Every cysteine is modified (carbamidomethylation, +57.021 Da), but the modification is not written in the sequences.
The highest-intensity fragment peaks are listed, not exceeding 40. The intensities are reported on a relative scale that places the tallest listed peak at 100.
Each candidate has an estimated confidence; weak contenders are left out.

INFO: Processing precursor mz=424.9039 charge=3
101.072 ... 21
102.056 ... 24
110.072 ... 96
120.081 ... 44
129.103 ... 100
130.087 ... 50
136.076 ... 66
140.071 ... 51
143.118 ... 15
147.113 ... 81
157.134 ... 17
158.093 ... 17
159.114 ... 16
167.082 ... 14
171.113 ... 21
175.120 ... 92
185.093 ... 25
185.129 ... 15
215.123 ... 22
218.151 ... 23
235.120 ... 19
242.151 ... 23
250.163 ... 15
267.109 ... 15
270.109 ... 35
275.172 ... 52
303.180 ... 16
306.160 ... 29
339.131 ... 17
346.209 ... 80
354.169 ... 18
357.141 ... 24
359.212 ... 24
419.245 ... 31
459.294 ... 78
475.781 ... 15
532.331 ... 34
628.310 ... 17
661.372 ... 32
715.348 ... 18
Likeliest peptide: KVMPGDSVIAGAK (secure)
Modified residues: none
Elemental formula: C55H97N15O17S
Precursor mass error: -0.7 ppm
Source protein: 5-methyltetrahydropteroyltriglutamate-homocysteine methyltransferase (NCU08434, Q1K8P1)
Species: Neurospora crassa
Precursor neutral mass: 1271.690 Da
Residues the ladder does not order: K1-M3, P4-D6
Marked peaks:
* 129.103 = y1-H2O
* 147.113 = y1
* 346.209 = y4
* 459.294 = y5
* 275.172 = y3
* 130.087 = y1-NH3
* 270.109 = int. PGD
* 359.212 = b3
* 357.141 = int. PGDS
* 242.151 = int. IAG
* 218.151 = y2
* 715.348 = b7
* 628.310 = b6

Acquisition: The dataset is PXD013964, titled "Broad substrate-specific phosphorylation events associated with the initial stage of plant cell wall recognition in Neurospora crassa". Sample: Neurospora crassa. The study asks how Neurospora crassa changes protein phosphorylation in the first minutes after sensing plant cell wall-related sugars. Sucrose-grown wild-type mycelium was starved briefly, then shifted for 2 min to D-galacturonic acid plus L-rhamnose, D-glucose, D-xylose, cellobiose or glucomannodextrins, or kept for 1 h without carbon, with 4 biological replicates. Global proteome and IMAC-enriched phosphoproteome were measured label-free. Sample conditions: strain: FGSC 2489; genotype: wild type; medium: Vogel's salts, pre-grown on 2% sucrose; treatment: cellobiose; dose: 0.5%; time: 2 minute. The protein sample was treated with trypsin for digestion. Instrument | Q Exactive.